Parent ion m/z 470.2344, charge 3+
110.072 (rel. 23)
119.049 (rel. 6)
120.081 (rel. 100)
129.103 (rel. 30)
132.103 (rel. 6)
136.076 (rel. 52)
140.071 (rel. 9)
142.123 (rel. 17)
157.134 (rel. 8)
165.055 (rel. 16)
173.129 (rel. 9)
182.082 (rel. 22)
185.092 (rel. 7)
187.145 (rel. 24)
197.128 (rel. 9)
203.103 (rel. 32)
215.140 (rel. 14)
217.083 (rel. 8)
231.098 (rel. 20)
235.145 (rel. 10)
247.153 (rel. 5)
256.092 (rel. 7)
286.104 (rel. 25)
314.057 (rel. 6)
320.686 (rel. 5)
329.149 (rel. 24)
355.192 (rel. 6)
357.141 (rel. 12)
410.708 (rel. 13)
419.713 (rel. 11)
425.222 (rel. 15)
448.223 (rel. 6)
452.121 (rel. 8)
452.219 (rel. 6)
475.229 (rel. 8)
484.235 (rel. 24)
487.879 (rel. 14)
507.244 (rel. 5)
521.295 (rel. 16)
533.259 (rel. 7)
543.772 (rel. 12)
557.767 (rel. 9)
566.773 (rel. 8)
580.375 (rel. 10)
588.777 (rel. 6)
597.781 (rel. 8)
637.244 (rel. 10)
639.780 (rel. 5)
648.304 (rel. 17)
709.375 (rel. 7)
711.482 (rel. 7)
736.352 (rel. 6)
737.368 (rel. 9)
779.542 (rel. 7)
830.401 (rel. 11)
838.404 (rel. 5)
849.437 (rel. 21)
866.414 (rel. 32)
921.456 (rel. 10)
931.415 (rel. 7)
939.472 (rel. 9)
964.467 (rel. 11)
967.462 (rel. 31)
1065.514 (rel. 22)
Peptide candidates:
1. ITETDLRNHFY 99%
PTMs: none
Precursor mass error: +2.2 ppm
Matched intensity: 50%
Backbone bonds with an ion: 8 of 10
Precursor neutral mass: 1407.681 Da
Order taken from the database: R7-H9
Interpreted peaks: 110.072: H immonium | 120.081: F immonium | 136.076: Y immonium | 182.082: y_1 | 187.145: a_2 | 197.128: b_2-H2O | 203.103: TE-CO internal | 215.140: b_2 | 217.083: TD internal | 231.098: TE internal | 329.149: y_2 | 425.222: y_6^2+ | 521.295: LRNH internal | 533.259: y_8^2+ | 588.777: y_9-H2O^2+ | 597.781: y_9^2+ | 648.304: y_10^2+ | 736.352: y_5 | 849.437: y_6 | 964.467: y_7 | 1065.514: y_8

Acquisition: Taxonomy: Homo sapiens. Recorded for this sample: extract: MHC class I immunoprecipitated peptides. No protease digestion was performed before the peptides were measured. The data come from orbitrap.